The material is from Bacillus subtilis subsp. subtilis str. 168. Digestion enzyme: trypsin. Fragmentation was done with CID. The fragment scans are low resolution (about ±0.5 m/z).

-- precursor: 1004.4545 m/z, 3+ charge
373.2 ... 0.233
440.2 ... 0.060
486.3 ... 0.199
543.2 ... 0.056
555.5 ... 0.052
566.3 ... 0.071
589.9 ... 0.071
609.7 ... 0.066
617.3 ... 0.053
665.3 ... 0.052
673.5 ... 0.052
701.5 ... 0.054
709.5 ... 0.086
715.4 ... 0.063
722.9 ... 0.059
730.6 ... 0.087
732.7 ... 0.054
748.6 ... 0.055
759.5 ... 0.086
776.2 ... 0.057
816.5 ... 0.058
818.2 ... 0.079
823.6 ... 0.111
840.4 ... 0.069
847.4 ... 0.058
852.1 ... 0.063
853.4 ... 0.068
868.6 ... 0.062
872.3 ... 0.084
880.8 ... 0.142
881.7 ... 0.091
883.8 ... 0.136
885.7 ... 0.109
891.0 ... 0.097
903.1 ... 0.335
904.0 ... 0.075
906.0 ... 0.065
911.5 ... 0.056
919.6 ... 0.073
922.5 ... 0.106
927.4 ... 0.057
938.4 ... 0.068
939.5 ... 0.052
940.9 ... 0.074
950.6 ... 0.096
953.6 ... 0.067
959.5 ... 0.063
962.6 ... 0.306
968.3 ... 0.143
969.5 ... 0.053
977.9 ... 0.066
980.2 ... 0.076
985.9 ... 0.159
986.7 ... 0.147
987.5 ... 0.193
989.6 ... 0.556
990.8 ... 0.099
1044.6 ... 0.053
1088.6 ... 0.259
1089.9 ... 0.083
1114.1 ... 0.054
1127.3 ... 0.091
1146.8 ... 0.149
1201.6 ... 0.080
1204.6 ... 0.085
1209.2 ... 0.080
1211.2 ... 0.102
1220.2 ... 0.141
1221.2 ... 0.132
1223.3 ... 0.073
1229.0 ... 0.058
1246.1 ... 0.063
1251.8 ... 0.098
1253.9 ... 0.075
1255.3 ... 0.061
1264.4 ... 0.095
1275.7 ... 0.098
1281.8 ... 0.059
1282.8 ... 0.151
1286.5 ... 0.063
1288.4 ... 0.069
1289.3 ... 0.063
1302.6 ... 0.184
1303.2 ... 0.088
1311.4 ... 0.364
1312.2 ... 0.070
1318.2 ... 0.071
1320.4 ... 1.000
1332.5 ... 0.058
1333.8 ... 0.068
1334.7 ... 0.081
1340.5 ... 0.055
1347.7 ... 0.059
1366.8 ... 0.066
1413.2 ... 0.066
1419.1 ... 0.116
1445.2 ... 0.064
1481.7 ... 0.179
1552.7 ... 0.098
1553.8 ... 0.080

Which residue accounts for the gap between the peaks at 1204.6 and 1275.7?
The observed gap, 71.1, agrees with the residue mass of alanine (A), 71.0.

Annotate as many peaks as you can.
373.2  y3
486.3  y4
759.5  y7
989.6  y9
1088.6  y10
1251.8  y11
1366.8  y12
1481.7  y13
1552.7  y14
1229.0  y22++
847.4  b7
1204.6  b10
1275.7  b11
730.6  b13++
823.6  b15++
1127.3  b20++
1320.4  b24++
1419.1  b26++
1211.2  b22-H2O++
1311.4  b24-H2O++
962.6  b17++ or b8
1220.2  b22++ or y22-H2O++
990.8  y9 13C
1553.8  y14 13C

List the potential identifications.
KAQNLYEDQNAALADDYVDDGESLPTR 0.90